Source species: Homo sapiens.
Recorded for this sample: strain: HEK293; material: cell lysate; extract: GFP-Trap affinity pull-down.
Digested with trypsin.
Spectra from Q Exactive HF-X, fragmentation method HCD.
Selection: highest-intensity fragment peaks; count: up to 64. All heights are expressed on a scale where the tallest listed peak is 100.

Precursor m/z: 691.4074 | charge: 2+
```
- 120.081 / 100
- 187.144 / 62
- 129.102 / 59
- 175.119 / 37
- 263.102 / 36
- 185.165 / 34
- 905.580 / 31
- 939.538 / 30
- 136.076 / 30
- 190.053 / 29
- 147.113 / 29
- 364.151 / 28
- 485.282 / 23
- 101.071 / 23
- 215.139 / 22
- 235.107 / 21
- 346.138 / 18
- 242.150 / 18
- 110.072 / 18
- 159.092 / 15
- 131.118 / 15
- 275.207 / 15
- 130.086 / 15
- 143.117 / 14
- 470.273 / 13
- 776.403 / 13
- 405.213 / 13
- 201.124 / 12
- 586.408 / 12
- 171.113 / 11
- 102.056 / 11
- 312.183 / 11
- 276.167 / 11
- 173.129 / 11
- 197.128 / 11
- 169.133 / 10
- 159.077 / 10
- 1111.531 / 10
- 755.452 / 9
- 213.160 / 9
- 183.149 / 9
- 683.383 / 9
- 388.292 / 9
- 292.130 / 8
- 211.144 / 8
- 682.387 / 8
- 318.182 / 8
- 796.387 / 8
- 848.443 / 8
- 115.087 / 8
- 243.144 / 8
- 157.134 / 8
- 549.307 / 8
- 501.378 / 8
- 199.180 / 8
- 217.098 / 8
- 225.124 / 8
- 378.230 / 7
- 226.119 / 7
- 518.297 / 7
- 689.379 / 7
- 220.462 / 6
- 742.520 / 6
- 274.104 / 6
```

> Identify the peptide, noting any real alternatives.
FDTIYQILLKK
How sure: 0.99

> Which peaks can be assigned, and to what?
m/z 147.113: y1
m/z 275.207: y2
m/z 388.292: y3
m/z 501.378: y4
m/z 742.520: y6
m/z 905.580: y7
m/z 263.102: b2
m/z 364.151: b3
m/z 129.102: y1-H2O
m/z 130.086: y1-NH3
m/z 346.138: b3-H2O
m/z 235.107: a2
m/z 405.213: int. IYQ
m/z 518.297: int. IYQI
m/z 101.071: immonium Q
m/z 120.081: immonium F
m/z 136.076: immonium Y